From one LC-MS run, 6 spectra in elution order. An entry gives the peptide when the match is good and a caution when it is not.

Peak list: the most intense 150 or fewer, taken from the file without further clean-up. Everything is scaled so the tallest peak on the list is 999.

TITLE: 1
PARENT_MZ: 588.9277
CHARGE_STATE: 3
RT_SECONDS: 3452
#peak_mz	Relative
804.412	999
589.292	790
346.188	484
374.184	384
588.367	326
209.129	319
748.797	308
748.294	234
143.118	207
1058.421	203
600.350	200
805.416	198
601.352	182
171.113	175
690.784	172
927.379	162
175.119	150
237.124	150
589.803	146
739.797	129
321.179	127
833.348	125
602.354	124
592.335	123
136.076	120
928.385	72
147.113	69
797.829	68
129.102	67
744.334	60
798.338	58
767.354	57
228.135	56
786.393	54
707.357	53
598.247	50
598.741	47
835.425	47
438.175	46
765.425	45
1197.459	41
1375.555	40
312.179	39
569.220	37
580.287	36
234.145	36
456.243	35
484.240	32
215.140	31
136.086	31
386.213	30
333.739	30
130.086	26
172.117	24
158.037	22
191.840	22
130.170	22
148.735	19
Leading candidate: VAVN(+0.98)GQHMC(+57.02)EYYHR (prob. 0.99)
Chemical formula: C75H109N23O23S2
Precursor neutral mass: 1763.761 Da
Peaks accounted for: immonium Y at 136.08; a2 at 143.12; b2 at 171.11; b2 isotope at 172.12; y1 at 175.12; y2 at 312.18; internal-N(+0.98)GQH at 438.18; y8++ at 598.25; y10++ at 690.78; b7 at 707.36; y11++ at 748.29; y11++ isotope at 748.80; y5 at 767.35; y12++ at 797.83; y13++ at 833.35; y6 at 927.38; y6 isotope at 928.39; y7 at 1058.42

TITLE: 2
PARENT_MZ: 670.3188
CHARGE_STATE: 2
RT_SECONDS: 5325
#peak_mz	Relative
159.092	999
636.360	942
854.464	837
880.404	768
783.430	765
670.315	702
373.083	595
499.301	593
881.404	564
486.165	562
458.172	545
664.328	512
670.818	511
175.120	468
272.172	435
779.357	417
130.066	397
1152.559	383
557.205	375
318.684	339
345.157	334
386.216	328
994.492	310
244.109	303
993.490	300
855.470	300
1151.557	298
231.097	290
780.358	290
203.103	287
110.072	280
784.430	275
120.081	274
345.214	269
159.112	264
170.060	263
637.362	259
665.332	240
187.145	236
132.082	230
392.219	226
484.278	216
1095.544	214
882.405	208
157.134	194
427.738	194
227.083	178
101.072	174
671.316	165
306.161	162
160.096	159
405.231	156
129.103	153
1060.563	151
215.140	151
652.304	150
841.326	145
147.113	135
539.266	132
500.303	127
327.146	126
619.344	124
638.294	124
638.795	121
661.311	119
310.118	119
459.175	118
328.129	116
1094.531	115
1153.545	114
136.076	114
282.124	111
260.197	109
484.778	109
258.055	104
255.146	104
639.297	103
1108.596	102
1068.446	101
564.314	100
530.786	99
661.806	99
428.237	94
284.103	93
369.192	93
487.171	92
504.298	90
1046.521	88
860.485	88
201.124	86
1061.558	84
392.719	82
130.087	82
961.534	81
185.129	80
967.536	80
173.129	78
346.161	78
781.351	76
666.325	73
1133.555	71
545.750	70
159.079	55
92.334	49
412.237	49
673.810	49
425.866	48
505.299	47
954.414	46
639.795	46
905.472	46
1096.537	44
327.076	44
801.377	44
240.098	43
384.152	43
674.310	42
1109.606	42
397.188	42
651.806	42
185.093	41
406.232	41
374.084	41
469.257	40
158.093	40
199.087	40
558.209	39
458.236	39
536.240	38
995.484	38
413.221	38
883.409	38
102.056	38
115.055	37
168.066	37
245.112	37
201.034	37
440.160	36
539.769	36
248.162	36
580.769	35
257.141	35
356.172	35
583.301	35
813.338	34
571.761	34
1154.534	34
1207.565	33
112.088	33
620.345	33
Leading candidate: C(+39.99)GGDIAFHLNPR (prob. 0.70) / another sequence or form (prob. 0.30)
Precursor neutral mass: 1338.623 Da
Peaks accounted for: immonium H at 110.07; immonium R-NH3 at 112.09; immonium F at 120.08; y1-NH3 at 158.09; y1 at 175.12; b2 at 201.03; y2-NH3 at 255.15; b3 at 258.06; y2 at 272.17; internal-AFH at 356.17; y3-NH3 at 369.19; b4 at 373.08; b4 isotope at 374.08; y3 at 386.22; y6++ at 392.22; y6++ isotope at 392.72; y7++ at 427.74; y7++ isotope at 428.24; a5 at 458.17; a5 isotope at 459.18; internal-IAFH at 469.26; y8++ at 484.28; y8++ isotope at 484.78; b5 at 486.17; b5 isotope at 487.17; y4 at 499.30; y4 isotope at 500.30; b6 at 557.21; b6 isotope at 558.21; y5 at 636.36; y5 isotope at 637.36; p-H2O++ at 661.31; p++ at 670.32; p++ isotope at 670.82; p++ 2nd isotope at 671.32; y6 at 783.43; y6 isotope at 784.43; a8 at 813.34; b8 at 841.33; y7 at 854.46; y7 isotope at 855.47; b9 at 954.41

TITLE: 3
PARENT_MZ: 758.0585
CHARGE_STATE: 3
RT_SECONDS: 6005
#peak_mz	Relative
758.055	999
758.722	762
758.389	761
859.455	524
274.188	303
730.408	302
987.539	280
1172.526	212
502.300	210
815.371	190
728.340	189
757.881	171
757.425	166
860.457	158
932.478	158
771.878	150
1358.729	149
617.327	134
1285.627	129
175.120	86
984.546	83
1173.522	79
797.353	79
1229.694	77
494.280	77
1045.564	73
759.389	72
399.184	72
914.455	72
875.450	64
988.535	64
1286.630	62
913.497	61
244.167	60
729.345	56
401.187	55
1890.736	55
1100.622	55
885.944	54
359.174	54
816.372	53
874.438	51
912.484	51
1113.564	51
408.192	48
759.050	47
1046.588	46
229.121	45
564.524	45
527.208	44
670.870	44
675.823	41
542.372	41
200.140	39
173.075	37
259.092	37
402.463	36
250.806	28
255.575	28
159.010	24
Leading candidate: M(+15.99)VNS(-18.01)NLASVEELKEIDVEVR (prob. 0.55) / M(+15.99)VNSNLAS(-18.01)VEELKEIDVEVR (prob. 0.30) / another sequence or form (prob. 0.15)
Precursor neutral mass: 2271.154 Da
Peaks accounted for (first sequence): y1 at 175.12; internal-VE at 229.12; internal-EE at 259.09; y2 at 274.19; y8++ at 494.28; y4 at 502.30; y5 at 617.33; y11-H2O++ at 670.87; b7 at 728.34; b7 isotope at 729.35; y6 at 730.41; p+++ at 758.06; p+++ isotope at 758.39; p+++ 2nd isotope at 758.72; p+++ 3rd isotope at 759.05; b14++ at 771.88; b8-H2O at 797.35; b8 at 815.37; b8 isotope at 816.37; y7 at 859.46; y7 isotope at 860.46; b16++ at 885.94; y16-NH3++ at 913.50; b9 at 914.46; y8 at 987.54; y8 isotope at 988.54; y9 at 1100.62; b11 at 1172.53; b11 isotope at 1173.52; y10 at 1229.69; b12 at 1285.63; b12 isotope at 1286.63; y11 at 1358.73

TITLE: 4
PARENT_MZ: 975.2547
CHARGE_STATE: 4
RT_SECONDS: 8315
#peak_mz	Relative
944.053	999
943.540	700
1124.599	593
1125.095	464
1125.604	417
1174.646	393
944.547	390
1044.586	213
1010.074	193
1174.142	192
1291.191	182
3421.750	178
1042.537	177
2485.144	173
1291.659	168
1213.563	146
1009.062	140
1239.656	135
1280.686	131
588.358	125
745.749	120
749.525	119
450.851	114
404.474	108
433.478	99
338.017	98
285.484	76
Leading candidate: EDFASGTAAALAGGVTMVC(+57.02)AMPNTRPPIIDAPALALAQK with an M+1 precursor (prob. 0.60) / another sequence or form (prob. 0.40)
Precursor neutral mass: 3896.990 Da (M+1 peak)
Peaks accounted for: y18++ at 943.54; y19++ at 1009.06; y20++ at 1044.59; y21++ at 1124.60; y21++ isotope at 1125.10; y21++ 2nd isotope at 1125.60; y22++ at 1174.14; y22++ isotope at 1174.65; y23++ at 1239.66

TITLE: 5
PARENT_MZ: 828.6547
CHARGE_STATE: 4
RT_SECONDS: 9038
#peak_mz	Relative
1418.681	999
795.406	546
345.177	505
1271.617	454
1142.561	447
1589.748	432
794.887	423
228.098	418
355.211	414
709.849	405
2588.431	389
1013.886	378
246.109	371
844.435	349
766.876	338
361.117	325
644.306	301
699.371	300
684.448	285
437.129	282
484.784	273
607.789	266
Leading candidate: SSAVMALQEAC(+57.02)EAYLVGLFEDTNLC(+57.02)AIHAK (prob. 0.90)
Chemical formula: C143H227N37O47S3
Precursor neutral mass: 3310.590 Da
Peptide ends: one end was not made by the enzyme
Peaks accounted for: b3-H2O at 228.10; b3 at 246.11; b4 at 345.18; y3 at 355.21; internal-EAC(+57.02) at 361.12; y6 at 699.37; y12++ at 709.85; y14++ at 794.89; y7-NH3 at 795.41; y15++ at 844.44; y10 at 1142.56; y11 at 1271.62; y12 at 1418.68

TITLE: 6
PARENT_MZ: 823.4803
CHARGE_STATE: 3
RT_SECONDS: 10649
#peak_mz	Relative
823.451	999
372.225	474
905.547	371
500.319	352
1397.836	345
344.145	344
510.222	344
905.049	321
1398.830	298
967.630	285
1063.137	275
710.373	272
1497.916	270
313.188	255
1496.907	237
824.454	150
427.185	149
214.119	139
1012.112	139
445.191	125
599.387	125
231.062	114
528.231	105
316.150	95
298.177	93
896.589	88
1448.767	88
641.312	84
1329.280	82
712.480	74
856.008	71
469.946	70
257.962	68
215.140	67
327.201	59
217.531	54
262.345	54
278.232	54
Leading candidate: DDITTIVNVVTSEIAALLVKPQK with an M+1 precursor (prob. 0.99)
Chemical formula: C110H191N27O36
Precursor neutral mass: 2467.419 Da (M+1 peak)
Peaks accounted for: internal-VN at 214.12; internal-IT at 215.14; b2 at 231.06; internal-VNV at 313.19; a3 at 316.15; internal-IVN at 327.20; b3 at 344.15; y3 at 372.23; b4-H2O at 427.19; b4 at 445.19; y4 at 500.32; b5-H2O at 528.23; y5 at 599.39; b6-H2O at 641.31; y8 at 896.59; y17++ at 905.05; y17++ isotope at 905.55; y9 at 967.63; y19++ at 1012.11; y13 at 1397.84; y13 isotope at 1398.83; y14 at 1496.91; y14 isotope at 1497.92

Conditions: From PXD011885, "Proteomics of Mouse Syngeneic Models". Sample source (organism): Mus musculus. Conditions of this sample: strain: EL4; tumor type: T cell lymphoma; extract: membrane-enriched fraction. The digesting enzyme was trypsin. MS2 spectra: HCD, acquired on Q Exactive.